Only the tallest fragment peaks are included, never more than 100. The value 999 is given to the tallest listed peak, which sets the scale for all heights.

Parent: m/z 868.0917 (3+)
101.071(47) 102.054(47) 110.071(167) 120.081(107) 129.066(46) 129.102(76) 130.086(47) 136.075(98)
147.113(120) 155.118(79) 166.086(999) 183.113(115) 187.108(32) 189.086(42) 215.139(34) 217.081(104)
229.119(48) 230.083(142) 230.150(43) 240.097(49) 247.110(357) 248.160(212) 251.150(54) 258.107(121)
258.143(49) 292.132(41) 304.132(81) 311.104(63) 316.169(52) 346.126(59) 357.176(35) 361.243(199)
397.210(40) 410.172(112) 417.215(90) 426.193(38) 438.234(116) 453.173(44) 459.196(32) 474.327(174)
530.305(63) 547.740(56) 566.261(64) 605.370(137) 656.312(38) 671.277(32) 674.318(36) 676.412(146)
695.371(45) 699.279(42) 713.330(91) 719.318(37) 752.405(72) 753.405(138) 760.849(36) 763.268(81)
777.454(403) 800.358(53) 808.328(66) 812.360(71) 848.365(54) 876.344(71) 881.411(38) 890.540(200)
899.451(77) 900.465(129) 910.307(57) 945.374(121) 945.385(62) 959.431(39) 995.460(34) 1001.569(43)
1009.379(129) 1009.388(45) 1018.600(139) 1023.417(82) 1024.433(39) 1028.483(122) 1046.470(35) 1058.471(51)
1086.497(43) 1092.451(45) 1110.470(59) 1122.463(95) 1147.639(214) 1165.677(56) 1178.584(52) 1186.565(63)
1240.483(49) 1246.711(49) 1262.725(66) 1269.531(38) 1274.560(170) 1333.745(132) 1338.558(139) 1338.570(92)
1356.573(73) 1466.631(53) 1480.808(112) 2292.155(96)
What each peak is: 147.113: y(1) | 248.160: y(2) | 361.243: y(3) | 474.327: y(4) | 605.370: y(5) | 676.412: y(6) | 777.454: y(7) | 890.540: y(8) | 1018.600: y(9) | 1147.639: y(10) | 1246.711: y(11) | 1333.745: y(12) | 1480.808: y(13) | 1178.584: y(20) 2+ | 247.110: b(2) | 410.172: b(3) | 1009.379: b(8) | 1122.463: b(9) | 1269.531: b(10) | 1356.573: b(11) | 129.102: y(1)-H2O | 130.086: y(1)-NH3 | 230.150: y(2)-H2O | 1001.569: y(9)-NH3 | 2292.155: y(20)-CH4SO | 183.113: b(2)-CH4SO | 945.374: b(8)-CH4SO | 1338.558: b(11)-H2O | 719.318: b(12)-H2O 2+ | 848.365: b(14)-NH3 2+ | 187.108: internal-SV | 215.139: internal-IT | 229.119: internal-VE | 240.097: internal-EQ-H2O | 251.150: internal-HL | 258.107: internal-EQ | 304.132: internal-TAM | 316.169: internal-AML | 357.176: internal-VEQ | 417.215: internal-ITAM | 453.173: internal-GEEH | 101.071: Imm-Q | 102.054: Imm-E | 110.071: Imm-H | 120.081: Imm-F | 136.075: Imm-Y
Best match: VM[Oxidation]YM[Oxidation]GEEHLFSVEQITAMLLTK (high)
Mods: oxidation on M2 and oxidation on M4
Chemical formula: C115H184N26O36S3
Theoretical neutral mass: 2601.2529 Da
Mass error: +0.2 ppm
Intensity explained: 53%
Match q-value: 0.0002
Precursor neutral mass: 2601.253 Da
Order not shown by the fragments: V1-M2, M4-H8

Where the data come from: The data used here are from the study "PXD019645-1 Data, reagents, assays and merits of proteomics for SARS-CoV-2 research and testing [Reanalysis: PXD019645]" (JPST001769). enzyme=trypsin. The peptides were measured on Orbitrap Fusion Lumos.